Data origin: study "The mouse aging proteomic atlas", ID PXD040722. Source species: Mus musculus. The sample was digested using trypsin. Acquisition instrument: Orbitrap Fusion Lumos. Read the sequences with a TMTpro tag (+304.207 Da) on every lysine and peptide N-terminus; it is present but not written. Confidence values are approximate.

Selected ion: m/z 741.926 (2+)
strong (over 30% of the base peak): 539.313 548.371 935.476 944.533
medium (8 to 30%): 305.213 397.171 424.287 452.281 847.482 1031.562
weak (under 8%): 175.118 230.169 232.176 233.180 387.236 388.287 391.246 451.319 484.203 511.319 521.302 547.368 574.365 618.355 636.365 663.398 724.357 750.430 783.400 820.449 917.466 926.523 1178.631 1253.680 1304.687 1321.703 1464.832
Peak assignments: y1 +K = 451.32, y2 +P = 548.37, y3 +D = 663.40, y4 +S = 750.43, y5 +P = 847.48, y6 +P = 944.53, y7 +S = 1031.56, b1 +F = 452.28, b2 +S = 539.31, b3 +P = 636.37, b5 +PS = 820.45, b6 +D = 935.48, y6-18 = 926.52, b2-18 = 521.30, b3-18 = 618.36, b6-18 = 917.47, a1 = 424.29, a2 = 511.32, int PPSD = 397.17, tag ion = 305.21
Leading candidate: FSPPSDPK
Confidence: 0.99
Alternative assignments: none
Bonds covered: 7 of 7
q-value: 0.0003
Protein match: Titin (Ttn, A2ASS6)
Protein's organism: Mus musculus